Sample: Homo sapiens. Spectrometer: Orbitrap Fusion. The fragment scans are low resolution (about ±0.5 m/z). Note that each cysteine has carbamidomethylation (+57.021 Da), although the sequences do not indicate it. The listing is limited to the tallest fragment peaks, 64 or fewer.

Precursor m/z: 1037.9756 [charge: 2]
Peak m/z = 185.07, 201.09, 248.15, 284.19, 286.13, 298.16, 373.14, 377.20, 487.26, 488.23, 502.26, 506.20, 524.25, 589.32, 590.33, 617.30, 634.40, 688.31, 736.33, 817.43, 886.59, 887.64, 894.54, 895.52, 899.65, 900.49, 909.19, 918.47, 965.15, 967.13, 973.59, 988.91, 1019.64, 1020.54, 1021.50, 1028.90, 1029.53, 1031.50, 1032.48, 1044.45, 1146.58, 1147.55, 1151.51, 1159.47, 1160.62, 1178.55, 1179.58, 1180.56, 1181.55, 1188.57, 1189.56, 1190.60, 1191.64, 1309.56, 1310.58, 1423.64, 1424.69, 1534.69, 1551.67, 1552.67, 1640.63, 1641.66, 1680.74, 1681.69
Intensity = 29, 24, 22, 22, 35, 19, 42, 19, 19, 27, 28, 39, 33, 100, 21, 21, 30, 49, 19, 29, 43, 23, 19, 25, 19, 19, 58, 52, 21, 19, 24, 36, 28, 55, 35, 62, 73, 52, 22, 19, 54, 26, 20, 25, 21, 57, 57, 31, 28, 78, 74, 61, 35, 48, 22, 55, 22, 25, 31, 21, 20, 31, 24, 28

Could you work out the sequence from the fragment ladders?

The uncharged mass of the precursor at m/z 1037.9756 (2+) is 2073.937 Da.

y ladder as read from the C-terminus, with water plus a proton (19.018) as the base:
y 286.13: +267.11 = an unread stretch
y 373.14: +87.01 = S
y 502.26: +129.12 = E
y 589.32: +87.06 = S
y 688.31: +98.99 = V
y 817.43: +129.12 = E
y 918.47: +101.04 = T
y 1031.50: +113.03 = L/I
y 1146.58: +115.08 = D
y 1309.56: +162.98 = Y
y 1423.64: +114.08 = N
y 1551.67: +128.03 = K/Q
y 1680.74: +129.07 = E
Whole peptide (MH+) minus the last y ion: 394.20 = an unread stretch

b-ion ladder, read starting at the N-terminus, from a single proton (1.007):
b 524.25: +523.24 = an unread stretch
b 1044.45: +520.20 = an unread stretch

Combined: <gap 394.20>E(K/Q)NYDLTEVSES<gap 267.11>. These steps give only the mass of each gap. Each L may be isoleucine.

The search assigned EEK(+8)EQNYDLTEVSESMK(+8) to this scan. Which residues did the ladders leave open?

The gap of 394.20 is EEK(+8), calculated 394.194.
The gap of 267.11 is MK(+8), calculated 267.150.
Whole peptide: calculated 2073.938 Da, measured 2073.937.

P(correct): 0.99
Peak identities: 589.32 y5 | 1028.90 precursor-H2O(2+) | 909.19 y15(2+) | 1423.64 y12 | 1146.58 y10 | 918.47 y8 | 1031.50 y9 | 688.31 y6 | 1309.56 y11 | 373.14 y3 | 506.20 b4-H2O | 286.13 y2 | 524.25 b4 | 1551.67 y13 | 817.43 y7 | 1681.69 y14 13C | 502.26 y4 | 1147.55 y10 13C | 1534.69 y13-NH3 | 895.52 b15(2+) | 1680.74 y14 | 973.59 y16(2+) | 1310.58 y11 13C | 1032.48 y9 13C | 1424.69 y12 13C | 590.33 y5 13C | 1552.67 y13 13C | 1044.45 b8 | 377.20 b3-H2O